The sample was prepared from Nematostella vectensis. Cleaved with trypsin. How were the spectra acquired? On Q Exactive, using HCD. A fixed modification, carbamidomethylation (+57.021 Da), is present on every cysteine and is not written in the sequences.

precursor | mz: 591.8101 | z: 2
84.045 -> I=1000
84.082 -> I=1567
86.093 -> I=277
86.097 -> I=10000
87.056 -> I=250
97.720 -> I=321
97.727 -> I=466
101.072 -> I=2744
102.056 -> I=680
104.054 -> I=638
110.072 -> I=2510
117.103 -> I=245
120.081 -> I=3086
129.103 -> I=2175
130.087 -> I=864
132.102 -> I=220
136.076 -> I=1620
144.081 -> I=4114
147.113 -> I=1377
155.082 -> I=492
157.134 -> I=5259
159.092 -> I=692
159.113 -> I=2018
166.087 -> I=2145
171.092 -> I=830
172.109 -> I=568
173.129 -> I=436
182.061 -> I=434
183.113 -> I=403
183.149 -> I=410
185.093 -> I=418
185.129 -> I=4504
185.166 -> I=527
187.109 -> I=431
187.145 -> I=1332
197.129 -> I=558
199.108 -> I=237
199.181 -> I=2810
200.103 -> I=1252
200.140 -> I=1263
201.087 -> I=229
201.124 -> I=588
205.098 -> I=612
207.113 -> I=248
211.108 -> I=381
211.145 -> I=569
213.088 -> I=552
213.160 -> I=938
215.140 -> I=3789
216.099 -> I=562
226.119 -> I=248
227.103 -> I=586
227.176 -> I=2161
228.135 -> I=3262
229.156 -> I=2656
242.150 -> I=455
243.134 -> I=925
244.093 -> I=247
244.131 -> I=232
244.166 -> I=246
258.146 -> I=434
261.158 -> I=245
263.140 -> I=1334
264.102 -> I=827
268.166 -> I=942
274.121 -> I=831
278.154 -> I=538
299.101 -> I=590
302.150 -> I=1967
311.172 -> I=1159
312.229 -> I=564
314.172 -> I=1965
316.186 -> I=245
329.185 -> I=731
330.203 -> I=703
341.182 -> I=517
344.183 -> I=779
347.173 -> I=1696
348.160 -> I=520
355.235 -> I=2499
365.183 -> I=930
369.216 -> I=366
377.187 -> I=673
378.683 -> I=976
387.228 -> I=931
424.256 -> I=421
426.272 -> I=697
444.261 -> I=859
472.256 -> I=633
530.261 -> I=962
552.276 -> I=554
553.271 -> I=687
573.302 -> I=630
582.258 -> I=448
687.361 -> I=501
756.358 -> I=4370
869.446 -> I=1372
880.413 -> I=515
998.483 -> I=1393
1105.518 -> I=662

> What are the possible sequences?
ALELPEYGYK
Probability: 98%

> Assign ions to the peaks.
147.113 = y_1 | 530.261 = y_4 | 756.358 = y_6 | 378.683 = y_6++ | 869.446 = y_7 | 998.483 = y_8 | 185.129 = b_2 | 314.172 = b_3 | 129.103 = y_1-H2O | 130.087 = y_1-NH3 | 157.134 = a_2 | 84.045 = E-H2O immonium | 84.082 = K-NH3 immonium | 86.097 = L/I immonium | 102.056 = E immonium | 136.076 = Y immonium

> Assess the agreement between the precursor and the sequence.
A theoretical m/z of 591.8057 puts the error at +7.4 ppm.